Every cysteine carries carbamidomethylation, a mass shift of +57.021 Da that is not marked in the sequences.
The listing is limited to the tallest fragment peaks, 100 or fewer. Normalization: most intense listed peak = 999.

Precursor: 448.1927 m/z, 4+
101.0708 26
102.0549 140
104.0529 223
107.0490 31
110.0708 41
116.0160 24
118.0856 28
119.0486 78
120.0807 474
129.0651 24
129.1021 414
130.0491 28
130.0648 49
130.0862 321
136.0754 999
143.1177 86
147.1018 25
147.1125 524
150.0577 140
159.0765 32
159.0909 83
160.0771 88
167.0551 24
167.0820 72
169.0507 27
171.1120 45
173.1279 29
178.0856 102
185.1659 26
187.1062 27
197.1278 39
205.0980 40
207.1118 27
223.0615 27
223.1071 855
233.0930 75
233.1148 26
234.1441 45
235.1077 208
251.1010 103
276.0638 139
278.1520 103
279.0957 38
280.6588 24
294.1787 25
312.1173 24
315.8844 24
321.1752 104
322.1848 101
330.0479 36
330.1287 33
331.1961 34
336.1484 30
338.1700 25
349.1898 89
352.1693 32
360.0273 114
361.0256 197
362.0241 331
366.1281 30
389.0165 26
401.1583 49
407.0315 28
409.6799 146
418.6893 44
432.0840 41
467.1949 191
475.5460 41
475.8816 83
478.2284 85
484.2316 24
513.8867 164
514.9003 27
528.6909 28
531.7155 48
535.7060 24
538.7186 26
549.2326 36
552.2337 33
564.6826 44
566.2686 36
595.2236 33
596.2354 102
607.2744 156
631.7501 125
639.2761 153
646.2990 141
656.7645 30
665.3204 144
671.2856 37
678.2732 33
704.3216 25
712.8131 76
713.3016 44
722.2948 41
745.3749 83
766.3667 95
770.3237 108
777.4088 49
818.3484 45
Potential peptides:
1) SYDFFRHDN[Deamidated]EEAMK: 99%
PTMs: deamidation on N9
Monoisotopic mass: 1788.7413 Da
Precursor mass error: +0.2 ppm
Share of listed intensity explained: 54%
Source protein: 6-phosphofructo-2-kinase/fructose-2,6-bisphosphatase 2 (PFKFB2, O60825)
Protein's organism: Homo sapiens
Measured neutral mass: 1788.742 Da
Ion assignments: 102.0549 is E immonium, 104.0529 is M immonium, 110.0708 is H immonium, 120.0807 is F immonium, 129.1021 is y1-H2O, 130.0862 is y1-NH3, 136.0754 is Y immonium, 147.1125 is y1, 223.1071 is a2, 233.0930 is b2-H2O, 251.1010 is b2, 278.1520 is y2, 279.0957 is internal-YD, 312.1173 is internal-EEA-H2O, 330.1287 is internal-EEA, 349.1898 is y3, 366.1281 is b3, 475.5460 is y11^3, 478.2284 is y4, 513.8867 is y12^3, 566.2686 is internal-DFFR, 607.2744 is y5, 639.2761 is y10^2, 656.7645 is b10^2, 712.8131 is y11^2, 722.2948 is y6, 770.3237 is y12^2

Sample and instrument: Sample source (organism): Homo sapiens. Sample conditions: material: colorectal tissue, microdissected cells (FFPE); clinical group: normal mucosa. For digestion, trypsin was used. The peptide ions were fragmented by HCD.